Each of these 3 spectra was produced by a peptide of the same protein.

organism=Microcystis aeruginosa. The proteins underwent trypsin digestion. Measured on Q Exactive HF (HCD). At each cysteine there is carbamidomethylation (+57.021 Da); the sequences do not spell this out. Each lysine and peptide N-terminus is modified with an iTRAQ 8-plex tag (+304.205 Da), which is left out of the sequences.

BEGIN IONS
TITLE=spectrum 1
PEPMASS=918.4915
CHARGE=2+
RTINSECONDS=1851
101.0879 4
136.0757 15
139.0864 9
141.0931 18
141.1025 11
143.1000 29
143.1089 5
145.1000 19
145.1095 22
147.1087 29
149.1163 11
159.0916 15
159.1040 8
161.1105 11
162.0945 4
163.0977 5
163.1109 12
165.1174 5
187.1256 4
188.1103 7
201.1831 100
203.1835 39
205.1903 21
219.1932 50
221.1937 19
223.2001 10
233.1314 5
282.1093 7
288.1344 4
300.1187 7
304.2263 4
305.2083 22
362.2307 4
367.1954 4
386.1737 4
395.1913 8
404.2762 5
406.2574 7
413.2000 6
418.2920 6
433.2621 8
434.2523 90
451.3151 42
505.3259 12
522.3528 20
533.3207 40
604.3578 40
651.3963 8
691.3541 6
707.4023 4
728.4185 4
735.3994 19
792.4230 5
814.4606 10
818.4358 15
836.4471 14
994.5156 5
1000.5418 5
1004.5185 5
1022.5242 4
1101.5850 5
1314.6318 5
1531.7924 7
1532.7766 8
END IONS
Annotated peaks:
b1 434.2523
y1 451.3151
b2 533.3207
b3 604.3578
y2 522.3528
b4 735.3994
imm(Y) 136.0757
imm(W) 159.0916
b5-H2O 818.4358
b5 836.4471
a2 505.3259
y4 814.4606
y3 651.3963
a1 406.2574
b6-H2O 1004.5185
y5 1000.5418
y6 1101.5850
b8 1314.6318
b6 1022.5242
a4 707.4023
Best match: EVAMTWYEAK
Assignment confidence: 99%
Competing matches: none in contention

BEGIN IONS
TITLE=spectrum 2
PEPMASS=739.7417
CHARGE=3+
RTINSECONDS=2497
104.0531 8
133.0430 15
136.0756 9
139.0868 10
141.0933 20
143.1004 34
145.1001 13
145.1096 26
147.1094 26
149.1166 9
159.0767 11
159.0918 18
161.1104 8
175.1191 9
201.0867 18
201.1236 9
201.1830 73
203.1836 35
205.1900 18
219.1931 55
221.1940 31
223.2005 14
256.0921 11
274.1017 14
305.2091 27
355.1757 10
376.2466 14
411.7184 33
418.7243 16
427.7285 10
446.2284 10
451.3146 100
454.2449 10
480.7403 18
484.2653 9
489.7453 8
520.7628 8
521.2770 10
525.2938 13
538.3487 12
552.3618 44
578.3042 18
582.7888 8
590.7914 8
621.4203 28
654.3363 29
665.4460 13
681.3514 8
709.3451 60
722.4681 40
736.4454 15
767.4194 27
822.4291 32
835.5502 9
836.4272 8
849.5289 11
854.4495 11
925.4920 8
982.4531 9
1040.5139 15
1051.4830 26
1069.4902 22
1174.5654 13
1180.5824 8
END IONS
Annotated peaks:
y1 451.3146
b4 709.3451
y2 552.3618
y4 722.4681
b5 822.4291
tag ion 305.2091
b7-H2O 1051.4830
b7 1069.4902
b3 578.3042
imm(C(cam)) 133.0430
y3 665.4460
b6 982.4531
y5 835.5502
a4 681.3514
imm(M) 104.0531
Best match: SEGMICSLAELGLTK
Assignment confidence: 99%
Competing matches: none in contention

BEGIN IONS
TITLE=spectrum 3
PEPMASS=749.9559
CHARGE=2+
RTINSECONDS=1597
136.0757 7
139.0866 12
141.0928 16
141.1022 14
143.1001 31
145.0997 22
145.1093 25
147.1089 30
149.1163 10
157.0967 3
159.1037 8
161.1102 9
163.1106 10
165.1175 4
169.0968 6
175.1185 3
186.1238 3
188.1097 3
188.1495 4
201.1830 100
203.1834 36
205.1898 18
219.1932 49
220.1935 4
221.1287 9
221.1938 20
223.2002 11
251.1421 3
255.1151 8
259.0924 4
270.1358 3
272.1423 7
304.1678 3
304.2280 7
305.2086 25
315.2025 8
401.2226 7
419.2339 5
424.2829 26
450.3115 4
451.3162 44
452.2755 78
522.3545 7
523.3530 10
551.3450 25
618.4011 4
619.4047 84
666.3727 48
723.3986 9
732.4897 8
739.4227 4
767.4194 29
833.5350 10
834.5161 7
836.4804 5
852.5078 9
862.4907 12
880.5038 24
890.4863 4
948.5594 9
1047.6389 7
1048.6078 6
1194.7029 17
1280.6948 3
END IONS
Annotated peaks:
y3 619.4047
b1 452.2755
b3 666.3727
y1 451.3162
b4 767.4194
a1 424.2829
tag ion 305.2086
b2 551.3450
b5 880.5038
int PA-CO 141.1022
b5-H2O 862.4907
a2 523.3530
y5 833.5350
y6 948.5594
a5 852.5078
y4 732.4897
y2 522.3545
y7 1047.6389
b7 1048.6078
int PA 169.0968
a4 739.4227
Best match: FVDTLPAK
Assignment confidence: 99%
Competing matches: none in contention

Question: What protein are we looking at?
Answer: Phenylalanine--tRNA ligase beta subunit (pheT, B0JNE3).

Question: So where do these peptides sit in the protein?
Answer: SEGMICSLAELGLTK (116-130), FVDTLPAK (494-501), EVAMTWYEAK (620-629).

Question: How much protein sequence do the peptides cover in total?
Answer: 33 out of 811 residues (4%).